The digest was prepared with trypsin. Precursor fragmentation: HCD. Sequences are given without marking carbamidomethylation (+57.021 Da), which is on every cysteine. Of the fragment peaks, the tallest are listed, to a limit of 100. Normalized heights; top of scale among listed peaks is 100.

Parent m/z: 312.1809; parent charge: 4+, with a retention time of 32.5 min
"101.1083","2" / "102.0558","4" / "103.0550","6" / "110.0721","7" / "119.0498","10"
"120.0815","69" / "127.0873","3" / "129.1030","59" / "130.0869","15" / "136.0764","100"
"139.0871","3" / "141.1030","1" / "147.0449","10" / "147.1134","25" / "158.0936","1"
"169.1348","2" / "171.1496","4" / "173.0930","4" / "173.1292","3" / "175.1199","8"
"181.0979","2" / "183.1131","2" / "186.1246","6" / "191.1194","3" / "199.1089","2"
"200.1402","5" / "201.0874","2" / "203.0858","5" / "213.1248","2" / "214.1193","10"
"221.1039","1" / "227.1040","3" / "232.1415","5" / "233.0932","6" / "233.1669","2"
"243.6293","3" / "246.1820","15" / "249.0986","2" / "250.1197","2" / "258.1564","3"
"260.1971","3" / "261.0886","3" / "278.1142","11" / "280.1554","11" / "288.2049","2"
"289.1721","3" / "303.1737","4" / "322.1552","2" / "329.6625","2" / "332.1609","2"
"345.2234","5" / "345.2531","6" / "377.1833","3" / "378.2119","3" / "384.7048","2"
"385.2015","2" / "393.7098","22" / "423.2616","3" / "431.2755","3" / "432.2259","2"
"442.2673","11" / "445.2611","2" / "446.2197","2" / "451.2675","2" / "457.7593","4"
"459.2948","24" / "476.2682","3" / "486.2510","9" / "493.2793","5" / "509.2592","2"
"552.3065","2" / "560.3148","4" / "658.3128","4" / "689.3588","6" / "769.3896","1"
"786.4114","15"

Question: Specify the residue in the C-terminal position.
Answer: K, lysine.

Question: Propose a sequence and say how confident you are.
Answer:
1. IFAKPEEQRK, probability 0.99

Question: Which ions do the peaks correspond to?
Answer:
| m/z | ion |
|---|---|
| 120.0815 | imm(F) |
| 129.1030 | y1-18 |
| 147.1134 | y1 |
| 393.7098 | y6^2 |
| 786.4114 | y6 |
| 130.0869 | y1-17 |
| 689.3588 | y5 |
| 493.2793 | y8^2 |
| 457.7593 | y7^2 |
| 560.3148 | y4 |
| 102.0558 | imm(E) |
| 378.2119 | y9^3 |
| 431.2755 | y3 |
| 233.1669 | a2 |
| 101.1083 | imm(K) |
| 384.7048 | y6-18^2 |
| 385.2015 | y6-17^2 |
| 769.3896 | y6-17 |

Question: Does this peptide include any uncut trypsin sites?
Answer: 1 found, after R9.

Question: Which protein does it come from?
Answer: Nucleolar GTP-binding protein 2 (GNL2, Q13823), residues 632 to 641.